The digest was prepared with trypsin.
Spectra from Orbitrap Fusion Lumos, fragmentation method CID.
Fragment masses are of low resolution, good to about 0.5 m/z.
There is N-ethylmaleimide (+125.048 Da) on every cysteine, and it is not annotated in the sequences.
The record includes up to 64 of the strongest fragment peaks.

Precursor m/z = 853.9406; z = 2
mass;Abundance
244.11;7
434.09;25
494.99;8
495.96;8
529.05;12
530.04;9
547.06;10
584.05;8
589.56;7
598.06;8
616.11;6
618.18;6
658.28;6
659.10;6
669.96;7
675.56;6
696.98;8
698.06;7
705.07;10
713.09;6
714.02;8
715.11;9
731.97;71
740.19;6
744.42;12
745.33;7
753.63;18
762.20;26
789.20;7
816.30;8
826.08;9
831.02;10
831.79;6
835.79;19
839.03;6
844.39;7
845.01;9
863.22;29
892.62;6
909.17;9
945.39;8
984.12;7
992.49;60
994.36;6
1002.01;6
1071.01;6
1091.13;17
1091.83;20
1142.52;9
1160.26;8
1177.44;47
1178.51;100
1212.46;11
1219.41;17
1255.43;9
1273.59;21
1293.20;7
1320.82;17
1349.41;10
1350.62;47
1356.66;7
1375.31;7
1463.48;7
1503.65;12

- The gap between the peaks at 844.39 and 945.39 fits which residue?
  Gap 101.00: threonine (T), residue mass 101.05.

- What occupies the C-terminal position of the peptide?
  Lysine, i.e. K.

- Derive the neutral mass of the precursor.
  Taking the proton mass 1.00728 off the m/z and then multiplying by 2 gives 1705.867 Da.

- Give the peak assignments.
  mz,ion
434.09,y3
547.06,y4
618.18,y5
705.07,y6
762.20,y7
863.22,y8
992.49,y9
1091.13,y10
1219.41,y11
753.63,y13^2
616.11,b5
715.11,b6
844.39,b7
945.39,b8
1160.26,b11
1273.59,b12
529.05,y4-H2O
598.06,b5-H2O
696.98,b6-H2O
826.08,b7-H2O
984.12,b9-H2O
1142.52,b11-H2O
1255.43,b12-H2O
1356.66,b13-H2O
816.30,a7
845.01,parent-H2O^2

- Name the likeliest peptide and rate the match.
  LSWTQVETGSAITWK, probability 0.99

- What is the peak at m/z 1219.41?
  m/z: 1219.41 | Ion: y11 | Description: the last 11 residues (QVETGSAITWK), charge 1+

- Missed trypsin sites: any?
  No missed cleavages.

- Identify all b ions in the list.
  b5, b6, b7, b8, b11 and b12.